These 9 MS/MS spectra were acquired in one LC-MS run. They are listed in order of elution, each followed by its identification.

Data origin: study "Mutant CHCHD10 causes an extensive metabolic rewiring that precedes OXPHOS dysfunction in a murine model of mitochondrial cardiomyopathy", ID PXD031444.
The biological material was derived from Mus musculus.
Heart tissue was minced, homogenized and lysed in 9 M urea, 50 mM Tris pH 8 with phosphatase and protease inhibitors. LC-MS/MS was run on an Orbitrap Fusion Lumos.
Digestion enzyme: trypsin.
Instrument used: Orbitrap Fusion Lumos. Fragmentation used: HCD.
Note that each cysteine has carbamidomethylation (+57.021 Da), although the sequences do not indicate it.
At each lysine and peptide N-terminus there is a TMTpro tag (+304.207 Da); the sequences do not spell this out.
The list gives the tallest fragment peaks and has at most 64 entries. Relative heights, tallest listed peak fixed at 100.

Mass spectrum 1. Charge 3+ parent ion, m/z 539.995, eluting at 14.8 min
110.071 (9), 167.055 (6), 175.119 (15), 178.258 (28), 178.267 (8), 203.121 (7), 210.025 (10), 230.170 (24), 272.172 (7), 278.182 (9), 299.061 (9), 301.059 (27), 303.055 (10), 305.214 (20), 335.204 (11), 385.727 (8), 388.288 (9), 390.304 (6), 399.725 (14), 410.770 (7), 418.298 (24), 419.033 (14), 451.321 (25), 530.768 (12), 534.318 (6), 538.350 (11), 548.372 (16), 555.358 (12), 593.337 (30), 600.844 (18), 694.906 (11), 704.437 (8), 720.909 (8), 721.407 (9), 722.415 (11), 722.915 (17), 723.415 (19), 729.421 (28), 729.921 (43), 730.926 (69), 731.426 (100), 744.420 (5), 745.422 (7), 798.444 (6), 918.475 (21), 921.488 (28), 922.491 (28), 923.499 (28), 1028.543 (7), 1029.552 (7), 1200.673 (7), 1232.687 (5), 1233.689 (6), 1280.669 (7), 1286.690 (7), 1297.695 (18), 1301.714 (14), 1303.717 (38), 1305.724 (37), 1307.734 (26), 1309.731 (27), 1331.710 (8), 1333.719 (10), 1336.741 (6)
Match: LHNEVNRK - 0.90
Species: Mus musculus
Observed mass: 1616.963 Da
Order not shown by the fragments: V5-R7
Peak assignments: {"110.071": "imm(H)", "278.182": "b2++", "305.214": "cleaved tag", "335.204": "b3++", "390.304": "a1", "399.725": "b4++", "410.770": "y4++", "418.298": "b1", "451.321": "y1", "534.318": "p-NH3+++", "555.358": "b2", "600.844": "y7++", "704.437": "y3-NH3", "798.444": "b4", "1200.673": "y7"}

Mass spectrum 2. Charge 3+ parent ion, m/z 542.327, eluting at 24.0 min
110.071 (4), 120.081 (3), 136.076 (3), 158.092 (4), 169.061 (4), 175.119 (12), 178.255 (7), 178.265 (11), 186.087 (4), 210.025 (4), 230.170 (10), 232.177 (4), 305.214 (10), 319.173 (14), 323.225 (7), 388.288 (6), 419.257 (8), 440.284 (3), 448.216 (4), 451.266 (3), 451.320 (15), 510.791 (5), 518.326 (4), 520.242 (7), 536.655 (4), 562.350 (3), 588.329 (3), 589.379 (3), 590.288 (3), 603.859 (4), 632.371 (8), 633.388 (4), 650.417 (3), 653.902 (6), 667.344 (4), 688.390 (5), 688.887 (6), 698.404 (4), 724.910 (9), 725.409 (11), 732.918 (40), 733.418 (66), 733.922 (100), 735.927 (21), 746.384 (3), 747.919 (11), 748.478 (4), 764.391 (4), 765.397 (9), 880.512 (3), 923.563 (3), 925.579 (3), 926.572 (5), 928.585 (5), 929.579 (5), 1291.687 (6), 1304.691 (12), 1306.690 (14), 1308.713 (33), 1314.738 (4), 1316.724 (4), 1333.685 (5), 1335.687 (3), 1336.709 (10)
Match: NVNIKEGSR - 0.90
Species: Mus musculus
Observed mass: 1623.959 Da
Order not shown by the fragments: G7-S8
Peak assignments: {"158.092": "y1-NH3", "175.119": "y1", "305.214": "cleaved tag", "319.173": "y3", "419.257": "b1", "448.216": "y4", "518.326": "b2", "536.655": "p-NH3+++", "589.379": "b5++", "603.859": "y8++", "632.371": "b3", "653.902": "b6++", "880.512": "y5"}

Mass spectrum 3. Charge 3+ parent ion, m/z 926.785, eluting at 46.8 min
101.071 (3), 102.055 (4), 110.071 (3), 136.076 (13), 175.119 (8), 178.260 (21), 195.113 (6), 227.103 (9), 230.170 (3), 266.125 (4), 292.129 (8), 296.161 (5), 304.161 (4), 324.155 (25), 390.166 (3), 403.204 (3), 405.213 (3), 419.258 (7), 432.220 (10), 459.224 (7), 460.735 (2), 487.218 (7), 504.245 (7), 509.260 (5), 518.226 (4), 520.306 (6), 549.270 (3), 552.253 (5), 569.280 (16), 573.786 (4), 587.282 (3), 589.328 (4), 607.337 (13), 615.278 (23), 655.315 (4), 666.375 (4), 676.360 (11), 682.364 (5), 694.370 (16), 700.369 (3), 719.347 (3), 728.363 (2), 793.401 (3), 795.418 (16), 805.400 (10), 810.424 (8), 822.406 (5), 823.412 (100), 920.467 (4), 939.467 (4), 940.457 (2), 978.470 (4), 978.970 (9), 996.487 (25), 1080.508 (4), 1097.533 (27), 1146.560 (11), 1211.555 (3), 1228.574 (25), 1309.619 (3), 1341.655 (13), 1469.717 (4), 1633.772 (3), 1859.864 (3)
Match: NTSSEPPEYQLMTGEQIHQER - 0.99
Species: Mus musculus
Observed mass: 2777.333 Da
Order not shown by the fragments: P7-E8
Peak assignments: {"101.071": "imm(Q)", "102.055": "imm(E)", "110.071": "imm(H)", "136.076": "imm(Y)", "175.119": "y1", "195.113": "PP internal", "227.103": "EP internal", "266.125": "HQ internal", "292.129": "YQ internal", "304.161": "y2", "324.155": "EPP internal", "390.166": "PEY internal", "403.204": "LMTG internal", "405.213": "YQL internal", "419.258": "b1", "432.220": "y3", "487.218": "PPEY internal", "518.226": "PEYQ internal", "520.306": "b2", "549.270": "y9++", "552.253": "y4-NH3", "569.280": "y4", "589.328": "b3-H2O", "607.337": "b3", "615.278": "PPEYQ internal", "666.375": "a4", "676.360": "b4-H2O", "682.364": "y5", "694.370": "b4", "728.363": "PPEYQL internal", "793.401": "y6-NH3", "795.418": "a5", "805.400": "b5-H2O", "810.424": "y6", "823.412": "b5", "920.467": "b6", "939.467": "y7", "978.470": "y16++", "978.970": "y16++ isotope", "996.487": "y8", "1080.508": "y9-NH3", "1097.533": "y9", "1146.560": "b8", "1211.555": "y10-NH3", "1228.574": "y10", "1309.619": "b9", "1341.655": "y11", "1469.717": "y12"}

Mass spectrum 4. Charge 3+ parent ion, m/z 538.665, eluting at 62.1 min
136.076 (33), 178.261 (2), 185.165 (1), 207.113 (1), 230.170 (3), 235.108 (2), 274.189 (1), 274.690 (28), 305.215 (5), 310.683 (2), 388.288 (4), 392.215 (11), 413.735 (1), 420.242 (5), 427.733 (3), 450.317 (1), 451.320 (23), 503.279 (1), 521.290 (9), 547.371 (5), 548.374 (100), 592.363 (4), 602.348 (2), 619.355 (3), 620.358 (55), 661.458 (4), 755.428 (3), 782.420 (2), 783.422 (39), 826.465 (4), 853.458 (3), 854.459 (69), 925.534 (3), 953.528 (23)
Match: DTVYAVIPK - 0.99
Species: Mus musculus
Observed mass: 1612.973 Da
Order not shown by the fragments: none
Peak assignments: {"136.076": "imm(Y)", "207.113": "YA-CO internal", "235.108": "YA internal", "274.690": "y2++", "305.215": "cleaved tag", "420.242": "b1", "451.320": "y1", "503.279": "b2-H2O", "521.290": "b2", "548.374": "y2", "592.363": "a3", "602.348": "b3-H2O", "620.358": "b3", "661.458": "y3", "755.428": "a4", "783.422": "b4", "826.465": "a5", "854.459": "b5", "925.534": "a6", "953.528": "b6"}

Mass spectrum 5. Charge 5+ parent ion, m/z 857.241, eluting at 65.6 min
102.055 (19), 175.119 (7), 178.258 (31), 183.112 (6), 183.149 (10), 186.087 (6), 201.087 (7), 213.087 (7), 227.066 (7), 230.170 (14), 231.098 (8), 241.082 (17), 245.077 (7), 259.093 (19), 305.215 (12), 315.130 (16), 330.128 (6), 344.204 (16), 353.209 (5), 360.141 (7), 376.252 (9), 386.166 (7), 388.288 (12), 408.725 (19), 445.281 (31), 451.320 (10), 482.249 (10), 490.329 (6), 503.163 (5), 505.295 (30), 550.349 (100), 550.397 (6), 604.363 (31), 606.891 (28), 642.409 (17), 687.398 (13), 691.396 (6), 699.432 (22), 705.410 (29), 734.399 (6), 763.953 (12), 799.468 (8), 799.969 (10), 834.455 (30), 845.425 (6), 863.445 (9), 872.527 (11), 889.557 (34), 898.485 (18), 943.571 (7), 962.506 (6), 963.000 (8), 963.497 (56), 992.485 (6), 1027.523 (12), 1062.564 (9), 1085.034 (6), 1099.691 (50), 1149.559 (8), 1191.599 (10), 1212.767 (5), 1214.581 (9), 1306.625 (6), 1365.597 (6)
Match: AEVTEEVEDGKEEDEEEEAENALPIPANKR - 0.99
Species: Mus musculus
Observed mass: 4281.169 Da
Order not shown by the fragments: G10-K11, P24-I25, P26-K29
Peak assignments: {"102.055": "imm(E)", "175.119": "y1", "186.087": "NA internal", "201.087": "EA internal", "213.087": "TE-H2O internal", "227.066": "ED-H2O internal", "231.098": "TE internal", "241.082": "EE-H2O internal", "245.077": "ED internal", "259.093": "EE internal", "305.215": "cleaved tag", "315.130": "AEN internal", "330.128": "EEA internal", "360.141": "TEE internal", "376.252": "b1", "386.166": "AENA internal", "445.281": "y5++", "490.329": "GK internal", "503.163": "EEDE internal", "505.295": "b2", "550.349": "y7++", "604.363": "b3", "606.891": "y8++", "642.409": "y9++", "687.398": "b4-H2O", "691.396": "KEE internal", "699.432": "y10++", "705.410": "b4", "734.399": "EDGK internal", "763.953": "y11++", "799.468": "y12++", "799.969": "y12++ isotope", "834.455": "b5", "872.527": "y5-NH3", "889.557": "y5", "898.485": "b11++", "963.000": "b12++", "963.497": "b6", "1027.523": "b13++", "1062.564": "b7", "1085.034": "b14++", "1099.691": "y7", "1149.559": "b15++", "1191.599": "b8", "1212.767": "y8", "1306.625": "b9"}

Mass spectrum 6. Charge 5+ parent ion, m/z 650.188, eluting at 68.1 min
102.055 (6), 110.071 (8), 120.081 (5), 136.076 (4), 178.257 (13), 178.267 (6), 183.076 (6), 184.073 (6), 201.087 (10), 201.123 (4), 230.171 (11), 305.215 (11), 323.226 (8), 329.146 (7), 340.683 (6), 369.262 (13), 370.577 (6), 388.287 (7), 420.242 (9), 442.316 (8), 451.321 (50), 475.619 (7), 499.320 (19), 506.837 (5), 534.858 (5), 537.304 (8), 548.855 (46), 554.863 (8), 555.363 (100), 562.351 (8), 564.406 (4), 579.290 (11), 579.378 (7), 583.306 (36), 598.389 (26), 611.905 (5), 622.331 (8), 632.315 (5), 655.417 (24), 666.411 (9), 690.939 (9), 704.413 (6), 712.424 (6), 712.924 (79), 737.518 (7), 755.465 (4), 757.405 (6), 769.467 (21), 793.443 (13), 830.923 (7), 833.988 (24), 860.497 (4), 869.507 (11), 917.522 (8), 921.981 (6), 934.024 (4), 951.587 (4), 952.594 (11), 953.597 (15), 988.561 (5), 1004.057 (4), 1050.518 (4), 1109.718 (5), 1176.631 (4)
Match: KPYVVNDLEAEASLPEKK - 0.99
Species: Mus musculus
Observed mass: 3245.904 Da
Order not shown by the fragments: P2-Y3, A12-S13
Peak assignments: {"102.055": "imm(E)", "136.076": "imm(Y)", "183.076": "EA-H2O internal", "201.087": "EA internal", "201.123": "SL internal", "305.215": "cleaved tag", "329.146": "VND internal", "369.262": "b1++", "370.577": "y4+++", "442.316": "y2++", "451.321": "y1", "499.320": "b3++", "506.837": "y3++", "548.855": "b4++", "555.363": "y4++", "562.351": "EK internal", "598.389": "b5++", "611.905": "y5++", "655.417": "b6++", "690.939": "y7++", "704.413": "b7-NH3++", "712.924": "b7++", "737.518": "b1", "755.465": "y8++", "769.467": "b8++", "833.988": "b9++", "860.497": "b10-H2O++", "869.507": "b10++", "934.024": "b11++", "1004.057": "b13-H2O++", "1109.718": "y4"}

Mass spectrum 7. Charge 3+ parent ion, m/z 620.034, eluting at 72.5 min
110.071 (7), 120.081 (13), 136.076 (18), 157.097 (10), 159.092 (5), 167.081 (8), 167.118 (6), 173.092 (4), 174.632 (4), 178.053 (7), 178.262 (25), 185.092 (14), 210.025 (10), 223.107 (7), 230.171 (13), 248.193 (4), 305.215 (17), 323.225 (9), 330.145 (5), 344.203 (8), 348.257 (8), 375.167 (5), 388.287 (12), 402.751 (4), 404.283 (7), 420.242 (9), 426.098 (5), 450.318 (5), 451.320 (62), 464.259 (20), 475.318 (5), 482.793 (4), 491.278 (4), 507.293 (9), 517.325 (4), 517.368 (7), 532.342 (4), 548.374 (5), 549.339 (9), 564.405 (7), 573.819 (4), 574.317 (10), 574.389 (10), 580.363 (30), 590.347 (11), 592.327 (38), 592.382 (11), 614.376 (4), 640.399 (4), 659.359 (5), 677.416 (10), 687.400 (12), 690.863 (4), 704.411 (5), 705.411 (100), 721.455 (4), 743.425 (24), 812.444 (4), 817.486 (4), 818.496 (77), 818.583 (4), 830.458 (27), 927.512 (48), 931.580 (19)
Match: DATLLLPSYEK - 0.99
Species: Mus musculus
Observed mass: 1857.080 Da
Order not shown by the fragments: none
Peak assignments: {"136.076": "imm(Y)", "157.097": "PS-CO internal", "167.081": "PS-H2O internal", "173.092": "AT internal", "185.092": "PS internal", "305.215": "cleaved tag", "420.242": "b1", "451.320": "y1", "464.259": "y5++", "491.278": "b2", "574.317": "b3-H2O", "580.363": "y2", "592.327": "b3", "677.416": "a4", "687.400": "b4-H2O", "705.411": "b4", "743.425": "y3", "812.444": "y4-H2O", "818.496": "b5", "830.458": "y4", "927.512": "y5", "931.580": "b6"}

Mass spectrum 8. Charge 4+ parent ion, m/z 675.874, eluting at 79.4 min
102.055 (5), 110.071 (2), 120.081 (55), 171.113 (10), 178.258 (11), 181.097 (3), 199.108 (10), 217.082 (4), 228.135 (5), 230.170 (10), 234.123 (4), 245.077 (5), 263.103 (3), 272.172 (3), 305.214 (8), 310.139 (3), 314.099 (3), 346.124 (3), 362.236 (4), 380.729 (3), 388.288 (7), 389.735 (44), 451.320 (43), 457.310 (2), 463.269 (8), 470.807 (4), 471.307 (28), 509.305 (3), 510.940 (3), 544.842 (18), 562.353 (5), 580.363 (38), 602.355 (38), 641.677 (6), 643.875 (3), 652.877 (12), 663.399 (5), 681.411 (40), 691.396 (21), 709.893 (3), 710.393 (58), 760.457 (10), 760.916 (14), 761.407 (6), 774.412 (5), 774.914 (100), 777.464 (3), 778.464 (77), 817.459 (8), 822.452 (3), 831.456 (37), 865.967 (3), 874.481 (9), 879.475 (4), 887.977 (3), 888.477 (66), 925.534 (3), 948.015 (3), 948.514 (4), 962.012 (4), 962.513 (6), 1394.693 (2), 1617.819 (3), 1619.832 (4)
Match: GFKFDTDELNFPTEK - 0.99
Species: Mus musculus
Observed mass: 2699.467 Da
Order not shown by the fragments: none
Peak assignments: {"102.055": "imm(E)", "120.081": "imm(F)", "171.113": "PT-CO internal", "181.097": "PT-H2O internal", "199.108": "PT internal", "217.082": "DT internal", "228.135": "LN internal", "245.077": "DE internal", "263.103": "FD internal", "305.214": "cleaved tag", "346.124": "TDE internal", "362.236": "b1", "380.729": "y4-H2O++", "389.735": "y4++", "451.320": "y1", "463.269": "y5++", "471.307": "b3++", "509.305": "b2", "544.842": "b4++", "562.353": "y2-H2O", "580.363": "y2", "602.355": "b5++", "643.875": "b6-H2O++", "652.877": "b6++", "663.399": "y3-H2O", "681.411": "y3", "710.393": "b7++", "760.457": "y4-H2O", "774.914": "b8++", "778.464": "y4", "822.452": "b9-H2O++", "831.456": "b9++", "879.475": "b10-H2O++", "888.477": "b10++", "925.534": "y5", "962.012": "b11++", "962.513": "b11++ isotope"}

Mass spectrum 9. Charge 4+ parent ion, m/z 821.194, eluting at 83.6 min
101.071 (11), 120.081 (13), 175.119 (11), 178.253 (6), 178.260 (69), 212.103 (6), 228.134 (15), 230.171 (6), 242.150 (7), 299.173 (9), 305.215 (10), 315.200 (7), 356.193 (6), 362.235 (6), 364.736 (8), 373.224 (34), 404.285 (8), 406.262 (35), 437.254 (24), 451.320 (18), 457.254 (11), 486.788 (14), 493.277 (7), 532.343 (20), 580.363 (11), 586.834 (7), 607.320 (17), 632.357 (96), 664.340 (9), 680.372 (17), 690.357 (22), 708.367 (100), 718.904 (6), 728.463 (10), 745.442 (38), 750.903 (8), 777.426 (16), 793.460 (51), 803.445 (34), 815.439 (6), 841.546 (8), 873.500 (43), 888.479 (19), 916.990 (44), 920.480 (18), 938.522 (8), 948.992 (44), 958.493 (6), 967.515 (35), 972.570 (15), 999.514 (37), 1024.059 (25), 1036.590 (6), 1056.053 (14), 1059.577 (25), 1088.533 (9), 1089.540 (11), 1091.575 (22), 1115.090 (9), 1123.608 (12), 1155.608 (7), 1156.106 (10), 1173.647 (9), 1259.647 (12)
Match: TPEIQVQALTGPNQGITEILM[Oxidation]NRPNAR - 0.99
Species: Mus musculus
Observed mass: 3280.747 Da
Order not shown by the fragments: P2-E3, P12-Q14, G15-R23, P24-A26
Peak assignments: {"101.071": "imm(Q)", "175.119": "y1", "299.173": "VQA internal", "305.215": "cleaved tag", "356.193": "QVQ internal", "406.262": "b1", "457.254": "y4", "632.357": "b3", "718.904": "y13-CH4SO++", "745.442": "b4", "750.903": "y13++", "873.500": "b5", "888.479": "y16-CH4SO++", "916.990": "y17-CH4SO++", "920.480": "y16++", "948.992": "y17++", "967.515": "y18-CH4SO++", "972.570": "b6", "999.514": "y18++", "1024.059": "y19-CH4SO++", "1056.053": "y19++", "1059.577": "y20-CH4SO++", "1091.575": "y20++", "1123.608": "y21-CH4SO++", "1155.608": "y21++", "1156.106": "y21++ isotope"}